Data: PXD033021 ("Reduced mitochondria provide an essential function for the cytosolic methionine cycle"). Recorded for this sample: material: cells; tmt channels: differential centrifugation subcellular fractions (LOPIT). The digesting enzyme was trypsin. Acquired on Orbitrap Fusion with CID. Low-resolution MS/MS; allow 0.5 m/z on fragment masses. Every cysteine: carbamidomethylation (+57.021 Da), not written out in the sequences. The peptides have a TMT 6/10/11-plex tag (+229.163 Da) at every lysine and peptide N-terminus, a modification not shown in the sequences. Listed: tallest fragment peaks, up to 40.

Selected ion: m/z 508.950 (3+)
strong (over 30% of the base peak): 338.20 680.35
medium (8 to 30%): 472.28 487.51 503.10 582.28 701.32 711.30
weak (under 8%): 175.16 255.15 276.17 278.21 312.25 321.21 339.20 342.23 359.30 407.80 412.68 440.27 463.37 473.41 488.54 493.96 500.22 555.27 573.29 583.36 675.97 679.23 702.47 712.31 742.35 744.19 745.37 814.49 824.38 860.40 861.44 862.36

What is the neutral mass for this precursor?
1523.828 Da, obtained as 3 × (m/z − 1.00728).

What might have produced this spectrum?
ELTQLEAAQHR (confident, 99%)

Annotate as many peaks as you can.
- 175.16: y1
- 312.25: y2
- 440.27: y3
- 582.28: y5
- 711.30: y6
- 824.38: y7
- 412.68: y7++
- 359.30: b1
- 472.28: b2
- 573.29: b3
- 701.32: b4
- 814.49: b5
- 407.80: b5++
- 675.97: b10++
- 555.27: b3-H2O
- 503.10: prec-H2O+++
- 473.41: b2 iso1
- 583.36: y5 iso1
- 702.47: b4 iso1
- 712.31: y6 iso1

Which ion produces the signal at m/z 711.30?
Identity of m/z 711.30: y6 - the last 6 residues (EAAQHR), charge 1+.

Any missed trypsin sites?
Zero missed sites.

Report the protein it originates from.
non-specific serine/threonine protein kinase (PAPYR_3971, A0ABQ8UL25), residues 81 to 91.

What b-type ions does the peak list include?
b1, b2, b3, b4, b5 and b10.